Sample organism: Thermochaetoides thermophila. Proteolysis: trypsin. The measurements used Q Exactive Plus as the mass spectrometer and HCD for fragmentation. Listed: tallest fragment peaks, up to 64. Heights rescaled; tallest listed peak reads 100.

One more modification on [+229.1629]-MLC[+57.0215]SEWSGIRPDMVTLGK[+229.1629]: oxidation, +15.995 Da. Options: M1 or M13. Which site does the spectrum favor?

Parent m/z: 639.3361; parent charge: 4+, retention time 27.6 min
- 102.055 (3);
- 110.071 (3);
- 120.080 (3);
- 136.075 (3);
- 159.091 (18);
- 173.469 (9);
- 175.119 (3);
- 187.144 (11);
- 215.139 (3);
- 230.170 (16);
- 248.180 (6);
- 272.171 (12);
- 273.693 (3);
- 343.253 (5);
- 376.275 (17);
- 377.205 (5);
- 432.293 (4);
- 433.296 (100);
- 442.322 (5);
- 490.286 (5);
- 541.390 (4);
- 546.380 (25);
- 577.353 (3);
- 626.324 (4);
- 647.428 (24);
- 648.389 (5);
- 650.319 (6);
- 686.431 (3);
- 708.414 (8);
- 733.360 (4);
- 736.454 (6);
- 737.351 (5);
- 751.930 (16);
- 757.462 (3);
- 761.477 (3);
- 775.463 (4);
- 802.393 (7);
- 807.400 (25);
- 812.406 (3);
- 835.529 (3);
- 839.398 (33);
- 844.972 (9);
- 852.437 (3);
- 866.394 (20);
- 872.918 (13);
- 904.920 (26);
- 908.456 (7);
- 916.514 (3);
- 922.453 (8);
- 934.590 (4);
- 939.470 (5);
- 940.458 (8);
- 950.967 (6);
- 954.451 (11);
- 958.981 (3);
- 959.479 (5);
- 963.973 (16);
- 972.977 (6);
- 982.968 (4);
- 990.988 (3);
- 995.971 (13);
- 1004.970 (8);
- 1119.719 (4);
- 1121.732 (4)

M1 is the modified position, so the peptide reads [+229.1629]-M[+15.9949]LC[+57.0215]SEWSGIRPDMVTLGK[+229.1629]. ion(s): y(12)²⁺ at 751.930, b(12)²⁺ at 839.398 and b(5) at 866.394 | fits: M1 | does not fit: M13.

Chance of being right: 0.99
Peak assignments: imm E 102.055, imm W 159.091, int. TL-CO 187.144, int. TL 215.139, whole tag 230.170, y(3)²⁺ 273.693, y(1) 376.275, b(1) 377.205, y(2) 433.296, b(2) 490.286, y(3) 546.380, y(4) 647.428, b(3) 650.319, y(11)²⁺ 708.414, b(10)²⁺ 733.360, b(4) 737.351, y(12)²⁺ 751.930, b(5)-CH4SO 802.393, b(12)²⁺ 839.398, y(13)²⁺ 844.972, b(5) 866.394, b(13)²⁺ 904.920, b(14)²⁺ 954.451, b(15)-H2O²⁺ 995.971, b(15)²⁺ 1004.970